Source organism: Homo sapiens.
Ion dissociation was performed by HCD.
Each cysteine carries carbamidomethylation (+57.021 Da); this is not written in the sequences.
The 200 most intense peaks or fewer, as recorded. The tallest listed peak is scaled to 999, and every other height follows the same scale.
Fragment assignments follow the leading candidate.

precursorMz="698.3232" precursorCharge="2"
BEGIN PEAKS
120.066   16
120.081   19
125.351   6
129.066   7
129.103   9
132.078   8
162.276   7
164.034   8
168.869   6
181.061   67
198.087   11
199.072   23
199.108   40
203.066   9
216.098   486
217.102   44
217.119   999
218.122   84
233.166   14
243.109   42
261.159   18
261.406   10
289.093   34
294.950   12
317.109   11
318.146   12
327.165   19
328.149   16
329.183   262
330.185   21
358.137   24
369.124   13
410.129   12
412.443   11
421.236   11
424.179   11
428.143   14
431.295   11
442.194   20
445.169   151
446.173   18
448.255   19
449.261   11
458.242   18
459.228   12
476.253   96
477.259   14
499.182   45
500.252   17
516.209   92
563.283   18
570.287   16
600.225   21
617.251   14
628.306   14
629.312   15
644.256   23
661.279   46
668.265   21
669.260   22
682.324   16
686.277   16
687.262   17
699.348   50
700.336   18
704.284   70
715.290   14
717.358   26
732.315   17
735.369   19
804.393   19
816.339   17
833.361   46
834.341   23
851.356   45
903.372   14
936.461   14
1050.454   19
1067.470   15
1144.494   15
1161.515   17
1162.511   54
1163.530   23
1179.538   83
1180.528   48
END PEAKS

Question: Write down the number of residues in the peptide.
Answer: It has 13 residues.

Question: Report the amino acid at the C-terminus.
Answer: Residue: threonine (T).

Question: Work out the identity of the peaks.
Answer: 120.07 y1 +T, 217.12 y2 +P, 661.28 y6, 732.32 y7 +A, 833.36 y8 +T, 1067.47 y10 +FS, 216.10 b2 +SQ, 329.18 b3 +I, 476.25 b4 +F, 563.28 b5 +S, 735.37 b7 +TA, 1179.54 b11, 199.11 y2-H2O, 327.17 y3-H2O, 328.15 y3-NH3, 442.19 y4-NH3, 644.26 y6-NH3, 715.29 y7-NH3, 816.34 y8-NH3, 903.37 y9-NH3, 1163.53 y11-NH3, 198.09 b2-H2O, 199.07 b2-NH3, 458.24 b4-H2O, 717.36 b7-H2O, 804.39 b8-H2O, 1161.52 b11-H2O, 1162.51 b11-NH3, 448.26 a4, 203.07 int. SD, 233.17 int. IF-CO, 243.11 int. NQ, 261.16 int. IF, 317.11 int. SDN, 358.14 int. DNQ, 445.17 int. SDNQ, 120.08 imm(F), 217.10 b2 isotope, 218.12 y2 isotope, 330.19 b3 isotope, 446.17 int. SDNQ isotope, 449.26 a4 isotope, 477.26 b4 isotope

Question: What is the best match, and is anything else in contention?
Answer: SQIFSTASDNQPT (high, 99%)

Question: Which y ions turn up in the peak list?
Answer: y1, y2, y6, y7, y8 and y10.

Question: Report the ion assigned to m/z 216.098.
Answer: The signal at m/z 216.098 is annotated b2: the first 2 residues (SQ), charge 1+.

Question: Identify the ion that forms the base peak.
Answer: m/z 217.119 is assigned as y2, that is, the last 2 residues (PT), charge 1+.